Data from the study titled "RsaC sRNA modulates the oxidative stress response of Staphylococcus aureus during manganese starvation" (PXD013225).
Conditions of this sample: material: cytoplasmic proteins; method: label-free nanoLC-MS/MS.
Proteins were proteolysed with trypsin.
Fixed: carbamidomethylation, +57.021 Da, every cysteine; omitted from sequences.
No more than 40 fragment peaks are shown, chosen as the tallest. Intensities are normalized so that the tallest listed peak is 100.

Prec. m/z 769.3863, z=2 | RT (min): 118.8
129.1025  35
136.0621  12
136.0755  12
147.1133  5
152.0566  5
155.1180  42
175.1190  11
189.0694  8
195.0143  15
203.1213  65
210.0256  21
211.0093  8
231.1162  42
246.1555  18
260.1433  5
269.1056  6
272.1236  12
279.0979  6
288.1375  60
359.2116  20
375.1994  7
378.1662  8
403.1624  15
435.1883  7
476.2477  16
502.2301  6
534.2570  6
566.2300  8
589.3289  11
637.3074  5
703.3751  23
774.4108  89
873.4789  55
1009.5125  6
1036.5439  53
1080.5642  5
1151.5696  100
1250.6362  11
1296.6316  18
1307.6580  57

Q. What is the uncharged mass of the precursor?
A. 1536.758 Da = 2 × (m/z − 1.00728).

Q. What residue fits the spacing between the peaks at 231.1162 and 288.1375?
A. Gap of 57.0213 observed, consistent with residue mass 57.0215 for glycine (G).

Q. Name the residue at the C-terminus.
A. R, arginine.

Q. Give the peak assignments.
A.
y1 +R	175.1190
y2 +A	246.1555
y3 +E	375.1994
y4 +T	476.2477
y5 +I	589.3289
y6 +N	703.3751
y7 +A	774.4108
y8 +V	873.4789
y9 +Y	1036.5439
y10 +D	1151.5696
y11 +V	1250.6362
y12 +G	1307.6580
b2 +VM	231.1162
b3 +G	288.1375
b5 +VD	502.2301
a2	203.1213
a3	260.1433
int MG	189.0694
int GVD	272.1236
int DY	279.0979
int VDY	378.1662
int MGVD	403.1624
int GVDY	435.1883
imm. Y	136.0755

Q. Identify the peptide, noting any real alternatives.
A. VMGVDYVANITEAR
Probability correct: 99%

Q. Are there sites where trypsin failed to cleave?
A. Count: 0.

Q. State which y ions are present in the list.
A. y1, y2, y3, y4, y5, y6, y7, y8, y9, y10, y11 and y12.